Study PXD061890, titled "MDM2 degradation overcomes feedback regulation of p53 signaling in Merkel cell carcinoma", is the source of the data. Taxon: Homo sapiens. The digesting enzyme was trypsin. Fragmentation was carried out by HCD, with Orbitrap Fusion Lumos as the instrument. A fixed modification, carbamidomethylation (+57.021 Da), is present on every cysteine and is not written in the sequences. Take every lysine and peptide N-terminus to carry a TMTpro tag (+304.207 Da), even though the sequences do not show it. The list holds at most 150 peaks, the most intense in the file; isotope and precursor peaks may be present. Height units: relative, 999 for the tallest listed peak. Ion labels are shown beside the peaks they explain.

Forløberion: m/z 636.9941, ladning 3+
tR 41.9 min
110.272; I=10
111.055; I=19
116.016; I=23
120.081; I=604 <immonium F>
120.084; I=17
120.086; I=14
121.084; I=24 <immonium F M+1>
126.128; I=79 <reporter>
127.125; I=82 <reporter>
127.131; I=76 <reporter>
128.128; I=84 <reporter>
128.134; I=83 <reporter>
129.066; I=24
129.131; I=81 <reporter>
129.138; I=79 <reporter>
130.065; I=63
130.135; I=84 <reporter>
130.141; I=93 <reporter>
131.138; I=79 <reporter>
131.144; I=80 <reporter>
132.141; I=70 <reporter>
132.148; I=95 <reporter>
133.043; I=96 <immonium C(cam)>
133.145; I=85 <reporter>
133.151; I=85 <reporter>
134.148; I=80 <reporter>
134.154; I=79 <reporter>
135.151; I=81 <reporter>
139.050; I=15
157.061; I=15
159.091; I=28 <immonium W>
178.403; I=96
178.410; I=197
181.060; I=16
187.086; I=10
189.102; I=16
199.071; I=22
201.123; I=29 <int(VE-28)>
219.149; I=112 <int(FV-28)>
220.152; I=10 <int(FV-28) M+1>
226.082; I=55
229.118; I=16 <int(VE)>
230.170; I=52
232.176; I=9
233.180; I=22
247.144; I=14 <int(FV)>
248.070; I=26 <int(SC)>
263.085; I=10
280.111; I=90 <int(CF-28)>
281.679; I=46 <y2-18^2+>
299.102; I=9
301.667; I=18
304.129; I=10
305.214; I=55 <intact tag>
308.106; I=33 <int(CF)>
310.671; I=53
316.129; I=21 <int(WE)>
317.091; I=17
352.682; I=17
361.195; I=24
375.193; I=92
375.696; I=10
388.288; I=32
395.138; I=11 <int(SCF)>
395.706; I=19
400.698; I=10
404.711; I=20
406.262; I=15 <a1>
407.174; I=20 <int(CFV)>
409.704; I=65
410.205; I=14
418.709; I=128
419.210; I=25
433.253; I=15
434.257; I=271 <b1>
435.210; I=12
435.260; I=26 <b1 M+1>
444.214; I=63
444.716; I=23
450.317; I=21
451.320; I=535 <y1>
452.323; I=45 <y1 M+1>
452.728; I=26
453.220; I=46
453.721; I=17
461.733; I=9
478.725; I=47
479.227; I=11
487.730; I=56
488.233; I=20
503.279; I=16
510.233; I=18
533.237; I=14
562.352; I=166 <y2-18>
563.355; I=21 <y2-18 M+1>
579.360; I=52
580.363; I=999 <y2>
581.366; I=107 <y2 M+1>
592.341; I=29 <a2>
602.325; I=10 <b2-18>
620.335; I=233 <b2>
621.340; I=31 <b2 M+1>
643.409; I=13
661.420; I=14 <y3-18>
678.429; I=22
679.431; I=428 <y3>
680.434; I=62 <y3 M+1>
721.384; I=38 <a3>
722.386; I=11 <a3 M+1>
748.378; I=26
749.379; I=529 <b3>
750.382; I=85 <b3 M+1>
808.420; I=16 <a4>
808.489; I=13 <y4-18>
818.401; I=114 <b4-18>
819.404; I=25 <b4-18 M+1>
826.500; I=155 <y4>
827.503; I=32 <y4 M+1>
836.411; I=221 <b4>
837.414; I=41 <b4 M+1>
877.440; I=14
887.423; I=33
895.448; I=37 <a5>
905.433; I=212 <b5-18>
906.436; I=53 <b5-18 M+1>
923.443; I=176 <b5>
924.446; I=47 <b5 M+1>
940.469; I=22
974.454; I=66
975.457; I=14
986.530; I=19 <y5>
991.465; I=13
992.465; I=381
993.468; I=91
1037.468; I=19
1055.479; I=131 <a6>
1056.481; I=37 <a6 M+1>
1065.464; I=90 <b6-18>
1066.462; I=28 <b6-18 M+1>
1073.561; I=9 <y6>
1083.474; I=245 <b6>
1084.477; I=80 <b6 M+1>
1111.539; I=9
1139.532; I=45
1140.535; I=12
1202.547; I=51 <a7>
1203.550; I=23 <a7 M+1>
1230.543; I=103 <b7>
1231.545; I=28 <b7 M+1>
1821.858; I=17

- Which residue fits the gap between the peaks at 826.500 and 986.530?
  gap=160.030; residue=cysteine (C) with carbamidomethylation; residue mass=160.031

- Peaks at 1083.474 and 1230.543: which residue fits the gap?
  The difference is 147.069, which corresponds to phenylalanine (F), residue mass 147.068.

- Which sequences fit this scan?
  EWESSCFVEK 0.99

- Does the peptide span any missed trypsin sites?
  Zero.

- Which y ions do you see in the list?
  y1, y2, y3, y4, y5 and y6.

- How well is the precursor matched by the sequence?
  Referenced to the computed m/z of 636.9934, the error is +1.1 ppm.